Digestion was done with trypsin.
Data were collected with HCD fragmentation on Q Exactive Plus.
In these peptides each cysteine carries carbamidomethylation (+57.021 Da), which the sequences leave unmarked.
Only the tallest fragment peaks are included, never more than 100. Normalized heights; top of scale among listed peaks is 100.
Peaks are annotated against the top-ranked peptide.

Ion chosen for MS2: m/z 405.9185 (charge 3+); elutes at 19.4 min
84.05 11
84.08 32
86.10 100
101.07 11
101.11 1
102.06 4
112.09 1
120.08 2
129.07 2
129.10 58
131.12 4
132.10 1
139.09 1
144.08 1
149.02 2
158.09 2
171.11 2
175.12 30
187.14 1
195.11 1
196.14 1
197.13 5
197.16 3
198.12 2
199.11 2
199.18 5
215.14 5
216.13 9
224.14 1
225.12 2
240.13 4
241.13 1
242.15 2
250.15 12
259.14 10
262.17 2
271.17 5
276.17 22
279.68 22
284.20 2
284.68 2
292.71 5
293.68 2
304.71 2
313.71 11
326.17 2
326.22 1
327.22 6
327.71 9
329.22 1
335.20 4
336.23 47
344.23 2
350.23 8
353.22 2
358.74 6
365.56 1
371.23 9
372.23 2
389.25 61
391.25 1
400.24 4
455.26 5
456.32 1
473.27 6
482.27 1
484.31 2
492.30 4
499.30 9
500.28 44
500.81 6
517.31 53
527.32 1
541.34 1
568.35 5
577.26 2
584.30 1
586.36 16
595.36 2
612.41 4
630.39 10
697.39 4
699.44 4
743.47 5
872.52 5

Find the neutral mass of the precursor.
1214.734 Da [(m/z − 1.00728) × 3].

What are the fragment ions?
| m/z | ion |
|---|---|
| 175.12 | y1 +R |
| 276.17 | y2 +T |
| 389.25 | y3 +L |
| 517.31 | y4 +Q |
| 630.39 | y5 +L |
| 743.47 | y6 +L |
| 872.52 | y7 +E |
| 500.81 | y8^2 +K |
| 216.13 | b2 +SK |
| 344.23 | b3 +K |
| 473.27 | b4 +E |
| 586.36 | b5 +L |
| 293.68 | b5^2 |
| 699.44 | b6 +L |
| 350.23 | b6^2 |
| 158.09 | y1-NH3 |
| 259.14 | y2-NH3 |
| 372.23 | y3-NH3 |
| 499.30 | y4-H2O |
| 500.28 | y4-NH3 |
| 250.15 | y4-H2O^2 |
| 492.30 | y8-NH3^2 |
| 198.12 | b2-H2O |
| 199.11 | b2-NH3 |
| 326.22 | b3-H2O |
| 455.26 | b4-H2O |
| 568.35 | b5-H2O |
| 284.68 | b5-H2O^2 |
| 400.24 | p-NH3^3 |
| 187.14 | int(LT-CO) |
| 197.13 | int(LT-H2O) |
| 215.14 | int(LT) |
| 242.15 | int(LQ) |
| 353.22 | int(KEL-H2O) |
| 371.23 | int(KEL) |
| 484.31 | int(KELL) |
| 84.05 | Imm-E-H2O |
| 84.08 | Imm-K-NH3 |
| 86.10 | Imm-L/I |
| 101.07 | Imm-Q |
| 101.11 | Imm-K |
| 102.06 | Imm-E |
| 112.09 | Imm-R-NH3 |

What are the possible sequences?
#1 SKKELLQLTR: confident

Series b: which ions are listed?
b2, b3, b4, b5 and b6.

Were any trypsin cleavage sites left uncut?
Cleavage was missed after K2 and K3, for a total of 2.

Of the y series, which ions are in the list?
y1, y2, y3, y4, y5, y6, y7 and y8.